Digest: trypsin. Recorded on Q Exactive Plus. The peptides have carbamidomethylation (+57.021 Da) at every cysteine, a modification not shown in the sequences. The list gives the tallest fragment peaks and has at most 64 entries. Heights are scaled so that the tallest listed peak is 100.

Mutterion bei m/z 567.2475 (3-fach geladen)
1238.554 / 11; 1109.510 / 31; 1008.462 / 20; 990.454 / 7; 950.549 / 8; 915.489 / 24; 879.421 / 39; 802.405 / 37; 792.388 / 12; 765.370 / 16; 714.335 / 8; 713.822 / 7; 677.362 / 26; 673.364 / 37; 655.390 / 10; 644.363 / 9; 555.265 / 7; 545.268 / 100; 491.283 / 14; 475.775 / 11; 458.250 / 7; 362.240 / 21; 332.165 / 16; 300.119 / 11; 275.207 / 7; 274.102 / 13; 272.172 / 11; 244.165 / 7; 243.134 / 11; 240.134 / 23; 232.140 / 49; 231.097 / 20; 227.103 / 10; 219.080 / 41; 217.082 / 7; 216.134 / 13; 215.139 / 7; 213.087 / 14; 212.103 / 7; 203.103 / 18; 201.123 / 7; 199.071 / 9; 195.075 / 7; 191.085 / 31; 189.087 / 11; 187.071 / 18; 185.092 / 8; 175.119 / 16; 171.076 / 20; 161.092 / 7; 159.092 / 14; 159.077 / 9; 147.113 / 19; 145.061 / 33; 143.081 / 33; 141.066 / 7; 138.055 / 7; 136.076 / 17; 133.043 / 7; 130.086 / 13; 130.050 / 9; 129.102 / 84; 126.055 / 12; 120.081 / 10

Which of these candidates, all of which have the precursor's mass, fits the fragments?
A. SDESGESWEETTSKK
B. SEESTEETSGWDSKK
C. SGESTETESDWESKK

Answer: C, SGESTETESDWESKK. Matched fragment ions of the b and y series: 3 for A, 4 for B and 13 for C.

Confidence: 99%
Interpreted peaks: y1 = 147.113, y2 = 275.207, y3 = 362.240, y4 = 491.283, y5 = 677.362, y6 = 792.388, y7 = 879.421, y8 = 1008.462, y9 = 1109.510, y10 = 1238.554, y12 2+ = 713.822, b2 = 145.061, b3 = 274.102, y1-H2O = 129.102, y1-NH3 = 130.086, y8-H2O = 990.454, Imm-W = 159.092
Probable co-eluting peptide: SMLEKPTDGR [z=2] - y1 = 175.119, b2 = 219.080, y2 = 232.140, b3 = 332.165, y5 = 545.268, y6 = 673.364, y7 = 802.405, y8 = 915.489